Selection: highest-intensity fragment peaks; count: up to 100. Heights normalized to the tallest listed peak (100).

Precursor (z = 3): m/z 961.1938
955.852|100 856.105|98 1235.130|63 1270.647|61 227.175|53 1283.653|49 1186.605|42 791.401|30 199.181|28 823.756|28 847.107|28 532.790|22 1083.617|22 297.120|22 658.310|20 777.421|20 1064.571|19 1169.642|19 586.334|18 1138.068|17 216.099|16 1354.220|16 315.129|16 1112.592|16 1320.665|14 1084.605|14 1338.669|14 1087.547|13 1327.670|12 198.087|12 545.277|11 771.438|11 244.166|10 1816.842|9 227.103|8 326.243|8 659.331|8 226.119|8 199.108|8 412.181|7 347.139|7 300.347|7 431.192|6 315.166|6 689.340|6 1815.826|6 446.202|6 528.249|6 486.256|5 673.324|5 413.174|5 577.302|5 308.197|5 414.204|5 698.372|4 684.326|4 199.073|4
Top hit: LIVPERETLFNTLANNREIINQQR
Chance of being right: 90%
Modifications: none; Molecular formula: C125H209N39O39; Calculated mass: 2880.5570 Da; Explained intensity: 18%; Cleavages seen: 7 of 23; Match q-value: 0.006; Protein match: Nuclear pore complex protein Nup214 (Nup214, Q80U93); Location: 843-866; Observed mass: 2880.560 Da
Marked peaks:
m/z 199.18: a2
m/z 227.18: b2
m/z 326.24: b3
m/z 414.20: y3-NH3
m/z 528.25: y4-NH3
m/z 545.28: y4
m/z 577.30: y9-NH3²⁺
m/z 698.37: b12-H2O²⁺
m/z 771.44: y6
m/z 1087.55: y18²⁺
m/z 1112.59: b19²⁺
m/z 1338.67: y11-NH3
m/z 1354.22: b23²⁺

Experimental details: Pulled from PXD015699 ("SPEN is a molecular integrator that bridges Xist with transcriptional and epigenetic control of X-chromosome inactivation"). Taxon: Mus musculus. Sample details: material: nuclear extract; extract: GFP-trap immunoprecipitate. Proteolysis: trypsin. Fragmentation was carried out by HCD, with Q Exactive HF-X as the instrument.